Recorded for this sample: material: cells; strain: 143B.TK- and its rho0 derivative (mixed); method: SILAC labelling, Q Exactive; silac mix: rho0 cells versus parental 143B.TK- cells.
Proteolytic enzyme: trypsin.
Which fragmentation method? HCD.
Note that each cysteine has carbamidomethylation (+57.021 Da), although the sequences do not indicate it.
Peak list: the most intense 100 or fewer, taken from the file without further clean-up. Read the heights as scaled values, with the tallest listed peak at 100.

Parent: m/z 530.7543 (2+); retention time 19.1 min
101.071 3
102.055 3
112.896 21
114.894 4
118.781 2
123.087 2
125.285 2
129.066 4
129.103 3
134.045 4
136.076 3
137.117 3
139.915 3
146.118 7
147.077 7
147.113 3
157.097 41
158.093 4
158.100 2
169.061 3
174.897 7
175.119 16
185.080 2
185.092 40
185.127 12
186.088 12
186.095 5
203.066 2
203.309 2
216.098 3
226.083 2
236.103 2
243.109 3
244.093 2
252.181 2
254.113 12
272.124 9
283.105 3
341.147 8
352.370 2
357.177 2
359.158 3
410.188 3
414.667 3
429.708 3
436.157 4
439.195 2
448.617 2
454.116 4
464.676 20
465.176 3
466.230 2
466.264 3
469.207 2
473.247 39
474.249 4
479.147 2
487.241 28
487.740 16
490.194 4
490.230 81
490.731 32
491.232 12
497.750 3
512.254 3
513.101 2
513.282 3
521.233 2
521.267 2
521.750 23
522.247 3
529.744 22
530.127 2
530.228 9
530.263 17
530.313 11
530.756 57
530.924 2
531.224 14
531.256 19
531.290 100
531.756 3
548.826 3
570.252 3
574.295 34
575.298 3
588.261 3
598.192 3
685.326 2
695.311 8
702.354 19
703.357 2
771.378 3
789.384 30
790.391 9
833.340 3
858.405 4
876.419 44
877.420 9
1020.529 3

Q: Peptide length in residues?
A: 10 residues.

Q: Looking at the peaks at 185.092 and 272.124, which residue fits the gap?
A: Here the gap is 87.032, a match for serine (S) with its residue mass of 87.032.

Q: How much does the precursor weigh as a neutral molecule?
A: 1059.494 Da, obtained as 2 × (m/z − 1.00728).

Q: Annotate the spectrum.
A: 175.119 (y1) | 473.247 (y4) | 574.295 (y5) | 702.354 (y6) | 789.384 (y7) | 876.419 (y8) | 487.241 (y9 2+) | 185.092 (b2) | 272.124 (b3) | 359.158 (b4) | 588.261 (b6) | 158.093 (y1-NH3) | 771.378 (y7-H2O) | 858.405 (y8-H2O) | 429.708 (y8-H2O 2+) | 254.113 (b3-H2O) | 341.147 (b4-H2O) | 469.207 (b5-H2O) | 570.252 (b6-H2O) | 157.097 (a2) | 521.750 (parent-H2O 2+) | 530.756 (parent 2+) | 216.098 (int(SQ)) | 101.071 (imm Q) | 158.100 (a2 13C) | 186.095 (b2 13C) | 474.249 (y4 13C) | 487.740 (y9 2+ 13C) | 522.247 (parent-H2O 2+ 13C) | 531.256 (parent 2+ 13C) | 531.756 (parent 2+ 13C2) | 575.298 (y5 13C) | 703.357 (y6 13C) | 790.391 (y7 13C) | 877.420 (y8 13C)

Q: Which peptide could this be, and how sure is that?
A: SPSSQTPNSR, 99%

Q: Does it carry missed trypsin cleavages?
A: Missed sites: 0.

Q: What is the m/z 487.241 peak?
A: The peak at m/z 487.241 comes from y9 2+, that is, the last 9 residues (PSSQTPNSR), charge 2+.

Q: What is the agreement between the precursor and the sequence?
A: The error is -0.4 ppm, given a calculated m/z of 530.7545.

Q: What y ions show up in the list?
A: y1, y4, y5, y6, y7, y8 and y9.